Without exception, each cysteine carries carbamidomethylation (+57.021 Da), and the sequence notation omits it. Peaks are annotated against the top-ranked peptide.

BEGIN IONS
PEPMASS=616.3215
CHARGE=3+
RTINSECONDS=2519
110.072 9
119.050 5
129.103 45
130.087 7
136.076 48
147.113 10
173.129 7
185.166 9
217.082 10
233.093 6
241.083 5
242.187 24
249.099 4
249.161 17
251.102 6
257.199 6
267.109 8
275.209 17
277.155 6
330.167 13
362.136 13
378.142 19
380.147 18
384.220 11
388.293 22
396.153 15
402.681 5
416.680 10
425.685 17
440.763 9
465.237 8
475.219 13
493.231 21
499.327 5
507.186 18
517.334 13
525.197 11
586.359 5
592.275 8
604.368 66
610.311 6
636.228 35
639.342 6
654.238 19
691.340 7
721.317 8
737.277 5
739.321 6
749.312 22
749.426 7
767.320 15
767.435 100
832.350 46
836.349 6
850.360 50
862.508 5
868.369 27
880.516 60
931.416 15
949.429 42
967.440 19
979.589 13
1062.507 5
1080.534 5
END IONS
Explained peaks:
- y1, 147.113
- y2, 275.209
- y3, 388.293
- y4, 517.334
- y5, 604.368
- y6, 767.435
- y6^2, 384.220
- y7, 880.516
- y7^2, 440.763
- y8, 979.589
- b3, 396.153
- b4, 525.197
- b5, 654.238
- b6, 767.320
- b7, 868.369
- b8, 967.440
- b9, 1080.534
- y1-H2O, 129.103
- y1-NH3, 130.087
- y2-H2O, 257.199
- y4-H2O, 499.327
- y5-H2O, 586.359
- y6-H2O, 749.426
- y7-H2O, 862.508
- b2-H2O, 241.083
- b3-H2O, 378.142
- b4-H2O, 507.186
- b5-H2O, 636.228
- b6-H2O, 749.312
- b7-H2O, 850.360
- b7-H2O^2, 425.685
- b8-H2O, 949.429
- b8-H2O^2, 475.219
- b9-H2O, 1062.507
- precursor-H2O^3, 610.311
- internal-SE, 217.082
- internal-YS-H2O, 233.093
- internal-LK, 242.187
- internal-EH-H2O, 249.099
- internal-LY-CO, 249.161
- internal-YS, 251.102
- internal-EH, 267.109
- internal-LY, 277.155
- internal-SEL, 330.167
- internal-YSE-H2O, 362.136
- internal-YSE, 380.147
- internal-LYSE, 493.231
- imm H, 110.072
- imm Y, 136.076
Shortlist:
- Q(deam)EHEELTVLYSELKK (confidence 99%)
Mass error: +3.6 ppm | Explained intensity: 86% | Bonds covered: 12 of 14 | Protein's organism: Homo sapiens | Order taken from the database: Q1-H3

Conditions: The sample was taken from Homo sapiens. The technique used to fragment the peptides was HCD.